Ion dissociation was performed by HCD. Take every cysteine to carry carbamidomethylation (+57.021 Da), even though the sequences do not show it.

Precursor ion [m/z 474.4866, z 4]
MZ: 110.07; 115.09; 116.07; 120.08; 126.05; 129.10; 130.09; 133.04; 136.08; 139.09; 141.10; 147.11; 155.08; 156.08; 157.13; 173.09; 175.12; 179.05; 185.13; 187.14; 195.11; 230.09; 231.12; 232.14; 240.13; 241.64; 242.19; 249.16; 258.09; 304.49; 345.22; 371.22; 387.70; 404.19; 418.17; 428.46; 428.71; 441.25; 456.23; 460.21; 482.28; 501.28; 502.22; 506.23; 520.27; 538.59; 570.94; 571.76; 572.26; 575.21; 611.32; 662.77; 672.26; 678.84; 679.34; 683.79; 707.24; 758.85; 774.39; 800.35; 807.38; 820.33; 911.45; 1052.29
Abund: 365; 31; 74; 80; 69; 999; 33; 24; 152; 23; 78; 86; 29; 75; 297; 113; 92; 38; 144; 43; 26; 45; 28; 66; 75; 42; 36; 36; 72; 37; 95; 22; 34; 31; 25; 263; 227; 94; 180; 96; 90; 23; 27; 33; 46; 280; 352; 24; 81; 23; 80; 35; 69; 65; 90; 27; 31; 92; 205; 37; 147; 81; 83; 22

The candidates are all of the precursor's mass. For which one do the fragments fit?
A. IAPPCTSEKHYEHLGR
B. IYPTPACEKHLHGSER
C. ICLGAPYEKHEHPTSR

A, namely IAPPCTSEKHYEHLGR. Matched b and y ions per candidate: 19 for A, 1 for B and 1 for C.

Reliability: 0.99
What each peak is:
  110.07 immonium H
  133.04 immonium C(cam)
  136.08 immonium Y
  157.13 a2
  175.12 y1
  185.13 b2
  195.11 PP internal
  230.09 PC-CO internal
  232.14 y2
  241.64 y4 2+
  258.09 PC internal
  304.49 y7 3+
  345.22 y3
  387.70 y6 2+
  404.19 y13 4+
  428.46 y14 4+
  428.71 y14 4+ M+1
  456.23 y7 2+
  482.28 y4
  506.23 y12 3+
  520.27 y8 2+
  538.59 y13 3+
  570.94 y14 3+
  575.21 PCTSE internal
  611.32 y5
  672.26 PPCTSE internal
  678.84 y11 2+
  679.34 y11 2+ M+1
  758.85 y12 2+
  774.39 y6
  807.38 y13 2+
  911.45 y7